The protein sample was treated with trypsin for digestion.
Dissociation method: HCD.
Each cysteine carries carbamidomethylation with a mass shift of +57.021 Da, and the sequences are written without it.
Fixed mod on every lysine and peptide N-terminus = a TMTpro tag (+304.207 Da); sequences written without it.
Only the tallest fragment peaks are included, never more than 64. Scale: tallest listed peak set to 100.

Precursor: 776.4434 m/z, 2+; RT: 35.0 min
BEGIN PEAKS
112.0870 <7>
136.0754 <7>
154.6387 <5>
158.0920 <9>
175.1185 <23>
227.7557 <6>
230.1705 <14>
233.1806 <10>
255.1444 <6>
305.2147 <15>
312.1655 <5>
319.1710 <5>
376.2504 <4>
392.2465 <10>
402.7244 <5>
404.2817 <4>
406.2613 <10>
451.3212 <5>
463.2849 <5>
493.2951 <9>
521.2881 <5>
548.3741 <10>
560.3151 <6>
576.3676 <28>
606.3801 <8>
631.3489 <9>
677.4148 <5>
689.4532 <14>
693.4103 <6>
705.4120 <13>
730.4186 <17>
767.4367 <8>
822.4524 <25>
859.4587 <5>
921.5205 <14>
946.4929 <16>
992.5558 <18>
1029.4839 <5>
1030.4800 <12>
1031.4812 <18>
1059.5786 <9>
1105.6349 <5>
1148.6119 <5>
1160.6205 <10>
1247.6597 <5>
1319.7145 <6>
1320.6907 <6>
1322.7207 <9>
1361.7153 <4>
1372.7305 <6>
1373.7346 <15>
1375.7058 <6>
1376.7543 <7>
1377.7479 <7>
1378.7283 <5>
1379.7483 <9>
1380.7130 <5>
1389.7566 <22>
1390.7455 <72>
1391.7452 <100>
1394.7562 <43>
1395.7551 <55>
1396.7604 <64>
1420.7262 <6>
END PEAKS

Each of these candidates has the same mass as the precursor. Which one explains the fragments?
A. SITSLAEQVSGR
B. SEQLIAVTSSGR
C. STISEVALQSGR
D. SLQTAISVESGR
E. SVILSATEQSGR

(C)
Ion matches (b and y): 9 for A, 6 for B, 18 for C, 5 for D and 6 for E.

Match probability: 90%
Matched peaks: 112.0870 R-NH3 immonium, 158.0920 y1-NH3, 175.1185 y1, 305.2147 cleaved tag, 319.1710 y3, 392.2465 b1, 493.2951 b2, 521.2881 y10-H2O++, 560.3151 y5, 606.3801 b3, 631.3489 y6, 693.4103 b4, 730.4186 y7, 767.4367 precursor-H2O++, 822.4524 b5, 859.4587 y8, 921.5205 b6, 946.4929 y9, 992.5558 b7, 1059.5786 y10, 1105.6349 b8, 1160.6205 y11, 1377.7479 b11